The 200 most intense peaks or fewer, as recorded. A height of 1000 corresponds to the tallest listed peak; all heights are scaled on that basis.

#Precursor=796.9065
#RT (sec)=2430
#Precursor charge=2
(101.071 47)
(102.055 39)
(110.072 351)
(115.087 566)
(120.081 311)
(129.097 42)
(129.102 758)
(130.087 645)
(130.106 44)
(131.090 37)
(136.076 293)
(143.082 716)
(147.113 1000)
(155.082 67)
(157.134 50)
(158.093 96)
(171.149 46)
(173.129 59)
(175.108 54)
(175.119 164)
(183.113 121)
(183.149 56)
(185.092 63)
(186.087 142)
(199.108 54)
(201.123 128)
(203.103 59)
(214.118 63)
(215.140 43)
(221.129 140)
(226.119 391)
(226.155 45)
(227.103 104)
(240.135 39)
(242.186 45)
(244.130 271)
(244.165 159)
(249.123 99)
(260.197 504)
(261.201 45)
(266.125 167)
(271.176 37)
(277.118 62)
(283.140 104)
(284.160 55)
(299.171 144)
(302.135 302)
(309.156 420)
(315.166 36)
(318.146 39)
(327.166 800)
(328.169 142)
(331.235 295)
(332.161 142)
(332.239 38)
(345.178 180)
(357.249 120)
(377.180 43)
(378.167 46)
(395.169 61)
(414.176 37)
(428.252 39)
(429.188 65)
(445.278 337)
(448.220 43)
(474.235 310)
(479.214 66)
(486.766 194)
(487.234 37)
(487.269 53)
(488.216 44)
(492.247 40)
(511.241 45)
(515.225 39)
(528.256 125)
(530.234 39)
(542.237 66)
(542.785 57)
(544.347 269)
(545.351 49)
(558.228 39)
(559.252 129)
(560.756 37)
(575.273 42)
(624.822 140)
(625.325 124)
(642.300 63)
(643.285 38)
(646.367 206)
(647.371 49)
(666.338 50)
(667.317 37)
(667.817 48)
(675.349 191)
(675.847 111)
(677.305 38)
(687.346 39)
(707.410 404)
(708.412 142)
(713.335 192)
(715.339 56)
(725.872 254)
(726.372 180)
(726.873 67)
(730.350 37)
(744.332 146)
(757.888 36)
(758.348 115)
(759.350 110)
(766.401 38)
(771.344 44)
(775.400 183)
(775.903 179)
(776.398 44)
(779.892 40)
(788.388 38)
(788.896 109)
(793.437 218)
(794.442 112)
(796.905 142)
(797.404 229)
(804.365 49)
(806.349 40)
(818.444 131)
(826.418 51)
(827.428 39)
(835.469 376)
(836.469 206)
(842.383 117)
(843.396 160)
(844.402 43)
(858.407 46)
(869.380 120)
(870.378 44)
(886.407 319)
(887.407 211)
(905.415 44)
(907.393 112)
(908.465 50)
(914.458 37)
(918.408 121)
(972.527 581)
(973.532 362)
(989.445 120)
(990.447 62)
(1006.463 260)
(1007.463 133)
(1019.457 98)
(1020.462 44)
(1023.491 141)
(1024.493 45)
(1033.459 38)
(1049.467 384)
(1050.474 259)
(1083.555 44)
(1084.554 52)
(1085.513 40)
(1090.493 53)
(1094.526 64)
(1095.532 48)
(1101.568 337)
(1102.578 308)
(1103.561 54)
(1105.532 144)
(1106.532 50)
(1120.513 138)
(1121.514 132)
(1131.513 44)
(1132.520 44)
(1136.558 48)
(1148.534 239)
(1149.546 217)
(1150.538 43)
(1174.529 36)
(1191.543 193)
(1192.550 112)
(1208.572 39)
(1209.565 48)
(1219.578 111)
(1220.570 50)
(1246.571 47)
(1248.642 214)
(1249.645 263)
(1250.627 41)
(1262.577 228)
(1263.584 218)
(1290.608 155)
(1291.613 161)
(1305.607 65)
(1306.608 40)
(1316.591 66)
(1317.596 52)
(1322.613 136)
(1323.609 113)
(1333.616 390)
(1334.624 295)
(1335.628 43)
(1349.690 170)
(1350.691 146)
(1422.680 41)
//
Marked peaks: {"147.113": "y1", "327.166": "b3-H2O", "129.102": "y1-H2O", "143.082": "b1", "130.087": "y1-NH3", "972.527": "y8", "115.087": "a1", "260.197": "y2", "707.410": "y6", "226.119": "b2-H2O", "1333.616": "b11", "1049.467": "b8", "835.469": "y7", "973.532": "y8 iso1", "110.072": "imm. H", "1101.568": "y9", "445.278": "y4", "886.407": "b7", "120.081": "imm. F", "474.235": "b4-H2O", "1102.578": "y9 iso1", "331.235": "y3", "1334.624": "b11 iso1", "136.076": "imm. Y", "244.130": "b2", "544.347": "y5", "1249.645": "y10 iso1", "1050.474": "b8 iso1", "725.872": "y12²⁺", "1148.534": "b9", "797.404": "parent²⁺ iso1", "1262.577": "b10", "1263.584": "b10 iso1", "1149.546": "b9 iso1", "1248.642": "y10", "887.407": "b7 iso1", "836.469": "y7 iso1", "486.766": "y8²⁺", "675.349": "y11²⁺", "345.178": "b3", "726.372": "y12²⁺ iso1", "1349.690": "y11", "266.125": "internal-HQ", "1350.691": "y11 iso1", "299.171": "internal-NAI", "186.087": "internal-NA", "328.169": "b3-H2O iso1", "708.412": "y6 iso1", "796.905": "parent²⁺", "624.822": "y10²⁺", "221.129": "internal-TF-CO", "818.444": "y7-NH3", "528.256": "internal-HQYV", "625.325": "y10²⁺ iso1", "869.380": "b7-NH3", "758.348": "b6", "675.847": "y11²⁺ iso1", "759.350": "b6 iso1", "249.123": "internal-TF", "158.093": "internal-NA-CO", "726.873": "y12²⁺ iso2", "1316.591": "b11-NH3", "542.237": "internal-FEHQ", "479.214": "internal-TTFE", "429.188": "internal-HQY", "185.092": "internal-TT-H2O", "214.118": "internal-VN", "277.118": "internal-FE", "395.169": "internal-EHQ", "203.103": "internal-TT", "715.339": "b12-NH3²⁺", "175.108": "internal-TT-CO", "487.269": "y8²⁺ iso1", "1084.554": "y9-NH3", "1317.596": "b11-NH3 iso1", "666.338": "y11-H2O²⁺", "545.351": "y5 iso1", "667.817": "b11²⁺ iso1", "101.071": "imm. Q", "378.167": "internal-TFE", "858.407": "a7", "242.186": "y2-H2O", "261.201": "y2 iso1", "1131.513": "b9-NH3", "130.106": "y1-H2O iso1", "1083.555": "y9-H2O", "1132.520": "b9-NH3 iso1", "870.378": "b7-NH3 iso1", "448.220": "internal-YVNA", "1335.628": "b11 iso2", "377.180": "internal-YVN", "492.247": "b4", "102.055": "imm. E", "428.252": "y4-NH3", "515.225": "internal-TFEH", "558.228": "internal-EHQY", "332.239": "y3 iso1", "788.388": "parent-NH3²⁺", "414.176": "internal-FEH", "667.317": "b11²⁺", "131.090": "y1-NH3 iso1", "730.350": "a6"}
First choice: (+43.01)-VTTFEHQYVNAIK (fairly confident, 90%)
Modifications: carbamylation on the N-terminus
Bond coverage: 12 of 12
From protein: Guanine nucleotide-binding protein subunit alpha-11 (Gna11, P21278)
Observed mass: 1591.798 Da
Order not fixed by the main ion series: none

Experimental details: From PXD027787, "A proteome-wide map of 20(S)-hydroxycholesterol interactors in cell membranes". The material is from Mus musculus. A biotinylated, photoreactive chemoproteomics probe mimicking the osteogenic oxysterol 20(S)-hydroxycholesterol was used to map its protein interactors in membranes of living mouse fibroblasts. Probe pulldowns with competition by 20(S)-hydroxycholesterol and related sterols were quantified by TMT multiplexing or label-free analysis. Digest: trypsin. The data were collected using HCD fragmentation.